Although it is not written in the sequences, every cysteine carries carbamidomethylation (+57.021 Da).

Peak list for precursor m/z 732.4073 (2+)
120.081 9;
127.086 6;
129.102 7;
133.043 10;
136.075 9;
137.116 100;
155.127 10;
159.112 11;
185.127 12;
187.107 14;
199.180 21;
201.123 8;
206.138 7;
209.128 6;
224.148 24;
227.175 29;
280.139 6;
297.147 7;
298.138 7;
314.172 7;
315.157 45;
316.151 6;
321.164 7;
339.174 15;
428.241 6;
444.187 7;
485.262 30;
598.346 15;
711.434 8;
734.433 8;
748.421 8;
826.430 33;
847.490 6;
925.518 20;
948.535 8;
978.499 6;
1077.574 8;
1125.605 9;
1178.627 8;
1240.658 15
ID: SK[+8.0142]DSLVDIIGICK[+8.0142], probability 0.99
Chemical formula: C50[13C]12H110N12[15N]4O21S
Theoretical neutral mass: 1462.8036 Da
Share of listed intensity explained: 57%
Backbone bonds with an ion: 9 of 12
Source protein: Replication protein A 70 kDa DNA-binding subunit (RPA1, P27694)
Location: 312-324
Species: Homo sapiens
Order not shown by the fragments: S1-K2, S4-L5, V6-D7
Marked peaks: 155.127 y1 +K[+8.0142]; 315.157 y2 +C; 428.241 y3 +I; 485.262 y4 +G; 598.346 y5 +I; 711.434 y6 +I; 925.518 y8 +VD; 1240.658 y11 +DSL; 224.148 b2 +SK[+8.0142]; 339.174 b3 +D; 137.116 y1-H2O; 297.147 y2-H2O; 206.138 b2-H2O; 321.164 b3-H2O; 298.138 int. DSL-H2O; 316.151 int. DSL; 133.043 imm(C(cam))

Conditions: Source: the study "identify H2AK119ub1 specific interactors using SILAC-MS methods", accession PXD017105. Biological source: Homo sapiens. The sample: strain: HEK293T; material: nuclear extract pull-down; extract: mononucleosome pull-down, in-gel digest; bait: H2AK119ub1 mononucleosome and unmodified H2A mononucleosome mixed. Digest: trypsin. Recorded with HCD fragmentation (instrument: Q Exactive).